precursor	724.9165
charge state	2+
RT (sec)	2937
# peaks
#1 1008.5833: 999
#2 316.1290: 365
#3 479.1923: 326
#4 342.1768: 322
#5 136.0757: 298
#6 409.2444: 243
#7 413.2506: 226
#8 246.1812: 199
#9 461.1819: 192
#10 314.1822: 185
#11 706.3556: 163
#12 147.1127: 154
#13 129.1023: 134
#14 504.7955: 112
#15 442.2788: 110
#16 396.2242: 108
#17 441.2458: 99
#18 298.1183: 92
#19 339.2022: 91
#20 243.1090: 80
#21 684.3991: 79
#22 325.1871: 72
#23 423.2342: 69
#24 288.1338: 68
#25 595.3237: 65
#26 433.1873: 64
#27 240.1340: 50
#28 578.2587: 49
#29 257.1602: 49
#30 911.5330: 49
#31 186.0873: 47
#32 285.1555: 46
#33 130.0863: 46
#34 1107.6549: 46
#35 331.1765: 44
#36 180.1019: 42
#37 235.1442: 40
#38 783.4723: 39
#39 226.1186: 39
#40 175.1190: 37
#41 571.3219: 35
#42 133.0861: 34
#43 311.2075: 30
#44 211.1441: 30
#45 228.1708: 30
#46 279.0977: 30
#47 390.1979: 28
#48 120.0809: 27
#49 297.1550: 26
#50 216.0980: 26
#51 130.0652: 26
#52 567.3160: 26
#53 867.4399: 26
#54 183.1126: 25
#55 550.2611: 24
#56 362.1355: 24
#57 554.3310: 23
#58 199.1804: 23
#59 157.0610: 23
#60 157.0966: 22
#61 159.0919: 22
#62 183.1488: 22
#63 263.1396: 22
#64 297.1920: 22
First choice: GVGGAVPGAVLEPVAR, firm
Chemical formula: C64H109N19O19
Precursor mass error: +2.6 ppm
Share of listed intensity explained: 47%
Backbone bonds with an ion: 10 of 15
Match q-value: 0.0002
From protein: Plakophilin-3 (PKP3, Q9Y446)
Location: 262-277
Organism: Homo sapiens
Neutral mass: 1447.818 Da
Stretches of unproven order: G1-V2, G3-A5, P13-A15
What each peak is:
175.1190 y1
442.2788 y4
571.3219 y5
684.3991 y6
783.4723 y7
911.5330 y9
1008.5833 y10
504.7955 y10^2
1107.6549 y11
554.3310 y11^2
157.0966 b2
342.1768 b5
441.2458 b6
595.3237 b8
423.2342 b6-H2O
129.1023 a2
314.1822 a5
413.2506 a6
186.0873 int(GGA)
226.1186 int(PGA)
285.1555 int(VGGA)
325.1871 int(GAVP)
567.3160 int(PGAVLE)

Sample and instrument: The sample was obtained from Homo sapiens. The digesting enzyme was trypsin. How were the spectra acquired? On Q Exactive HF, using HCD.